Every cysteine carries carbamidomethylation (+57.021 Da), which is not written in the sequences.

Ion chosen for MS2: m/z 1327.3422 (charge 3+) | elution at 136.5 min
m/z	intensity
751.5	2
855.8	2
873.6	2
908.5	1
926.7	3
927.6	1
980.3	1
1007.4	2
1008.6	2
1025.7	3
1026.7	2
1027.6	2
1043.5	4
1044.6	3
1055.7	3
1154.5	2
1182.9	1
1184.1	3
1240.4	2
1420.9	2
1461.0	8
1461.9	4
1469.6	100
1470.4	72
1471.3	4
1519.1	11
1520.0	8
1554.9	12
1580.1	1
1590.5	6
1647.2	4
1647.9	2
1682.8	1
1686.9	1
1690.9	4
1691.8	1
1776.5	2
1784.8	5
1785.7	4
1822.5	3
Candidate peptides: {"LSLVSTSNAAVPFTNNGPTPLLVADVWEHAYYVDYR": "highly likely"}
Modified residues: none; Molecular formula: C183H271N45O55; Calculated monoisotopic mass: 3978.9792 Da; Intensity explained: 45%; Bond coverage: 5 of 35; From protein: Superoxide dismutase (B9G79_01500, A0A1Z3N4C7); Protein positions: 135-170; Measured neutral mass: 3979.005 Da
What each peak is:
- y19^2+, 1154.5
- y25^2+, 1469.6
- y26^2+, 1519.1
- y29^2+, 1647.2
- y32^2+, 1784.8
- b11, 1043.5
- b11-18, 1025.7
- b11-18 isotope, 1026.7
- b11 isotope, 1044.6

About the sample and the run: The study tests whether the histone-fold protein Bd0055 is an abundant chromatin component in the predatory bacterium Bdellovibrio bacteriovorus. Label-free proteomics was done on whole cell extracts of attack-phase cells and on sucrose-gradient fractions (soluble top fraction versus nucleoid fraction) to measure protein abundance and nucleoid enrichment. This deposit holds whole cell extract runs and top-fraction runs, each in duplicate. Recorded for this sample: organism: Bdellovibrio bacteriovorus; material: cells; extract: sucrose gradient top fraction (soluble cytosolic proteins); method: LTQ Orbitrap Velos, CID, 120 min stepped gradient. Enzyme used for proteolysis: trypsin. How were the ions fragmented? By CID. Fragment masses are of low resolution, good to about 0.5 m/z.